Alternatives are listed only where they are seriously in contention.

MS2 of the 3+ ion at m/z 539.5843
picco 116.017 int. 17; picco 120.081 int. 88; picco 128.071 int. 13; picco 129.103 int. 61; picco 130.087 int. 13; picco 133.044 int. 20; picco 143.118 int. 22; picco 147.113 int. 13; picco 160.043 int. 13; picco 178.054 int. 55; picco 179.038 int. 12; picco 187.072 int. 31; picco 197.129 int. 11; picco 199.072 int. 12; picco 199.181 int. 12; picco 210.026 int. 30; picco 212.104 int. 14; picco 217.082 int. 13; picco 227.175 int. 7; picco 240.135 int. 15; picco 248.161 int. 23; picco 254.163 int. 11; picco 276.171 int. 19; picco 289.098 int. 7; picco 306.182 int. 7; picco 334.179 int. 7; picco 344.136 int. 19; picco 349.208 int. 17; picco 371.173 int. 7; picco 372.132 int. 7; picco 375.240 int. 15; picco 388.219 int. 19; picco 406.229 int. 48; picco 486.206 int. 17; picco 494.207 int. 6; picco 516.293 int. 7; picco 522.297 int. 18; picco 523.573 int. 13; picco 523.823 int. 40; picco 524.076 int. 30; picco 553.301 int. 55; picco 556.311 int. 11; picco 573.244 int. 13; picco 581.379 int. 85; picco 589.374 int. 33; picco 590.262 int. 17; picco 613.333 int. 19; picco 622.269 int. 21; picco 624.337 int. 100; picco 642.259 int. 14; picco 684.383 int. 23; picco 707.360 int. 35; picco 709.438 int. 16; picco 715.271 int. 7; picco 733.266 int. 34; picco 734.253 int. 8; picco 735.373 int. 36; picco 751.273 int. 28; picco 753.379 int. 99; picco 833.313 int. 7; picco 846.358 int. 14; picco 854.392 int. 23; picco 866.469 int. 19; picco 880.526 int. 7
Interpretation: EKMDSC[+57.0215]IEAFGTTK
Certainty: 0.99
PTMs: carbamidomethylation on C6; Elemental formula: C67H109N17O25S2; Matched intensity: 49%; Source protein: DNA-directed RNA polymerase I subunit RPA49 (POLR1E, Q9GZS1); Organism: Homo sapiens
Ion assignments: 147.11 y1, 248.16 y2, 349.21 y3, 406.23 y4, 553.30 y5, 624.34 y6, 753.38 y7, 866.47 y8, 751.27 b6, 129.10 y1-H2O, 130.09 y1-NH3, 388.22 y4-H2O, 735.37 y7-H2O, 240.14 b2-H2O, 371.17 b3-H2O, 486.21 b4-H2O, 573.24 b5-H2O, 733.27 b6-H2O, 734.25 b6-NH3, 846.36 b7-H2O, 120.08 imm F, 133.04 imm C(cam)

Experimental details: Taxon: Homo sapiens. Sample conditions: treatment: SP1 motif DNA; method: label-free; reduction/alkylation: DTT and iodoacetamide. The proteins were cleaved with trypsin. Fragmentation method: HCD.